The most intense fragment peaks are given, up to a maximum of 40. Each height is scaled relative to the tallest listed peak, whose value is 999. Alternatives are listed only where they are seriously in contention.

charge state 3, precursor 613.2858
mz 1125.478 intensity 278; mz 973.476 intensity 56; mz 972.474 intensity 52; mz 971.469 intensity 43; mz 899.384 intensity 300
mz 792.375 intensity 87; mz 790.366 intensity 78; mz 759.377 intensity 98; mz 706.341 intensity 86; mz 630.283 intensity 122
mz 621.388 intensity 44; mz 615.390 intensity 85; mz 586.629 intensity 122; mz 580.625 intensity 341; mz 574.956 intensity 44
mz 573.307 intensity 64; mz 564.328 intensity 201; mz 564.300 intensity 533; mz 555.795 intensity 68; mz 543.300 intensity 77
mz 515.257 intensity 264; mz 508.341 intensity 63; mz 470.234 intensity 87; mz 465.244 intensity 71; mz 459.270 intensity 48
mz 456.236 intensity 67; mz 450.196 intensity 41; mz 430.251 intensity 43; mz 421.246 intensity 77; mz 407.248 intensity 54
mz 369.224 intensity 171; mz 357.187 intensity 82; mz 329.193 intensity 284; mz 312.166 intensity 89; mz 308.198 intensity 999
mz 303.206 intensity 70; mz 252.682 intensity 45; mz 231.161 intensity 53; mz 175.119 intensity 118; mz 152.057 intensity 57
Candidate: [TMTpro]-RAT[Phospho]PEPGDDGEPGR 0.99
Chemical formula: C66[13C]7H118N21[15N]2O30P | Calculated mass: 1836.8328 Da | Share of listed intensity explained: 61% | Order not fixed by the main ion series: A2-T3, P4-E5, P6-D8, G10-E11, P12-G13
Matched peaks: 175.119 -> y1; 231.161 -> b1++; 308.198 -> b3-H3PO4++; 312.166 -> y3-NH3; 329.193 -> y3; 357.187 -> b3++; 421.246 -> b5-H3PO4++; 450.196 -> y9++; 470.234 -> b5++; 515.257 -> y5; 555.795 -> b8-H3PO4++; 580.625 -> parent-H3PO4+++; 615.390 -> b3-H3PO4; 630.283 -> y6; 706.341 -> b11-H3PO4++; 899.384 -> y9; 1125.478 -> y11

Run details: Sample species: Mus musculus. Sample details: material: pancreas tissue; extract: phosphopeptide enrichment (Fe-NTA). The peptides result from digestion with trypsin. The mass spectrometer used was Orbitrap Fusion Lumos, with HCD as the fragmentation method.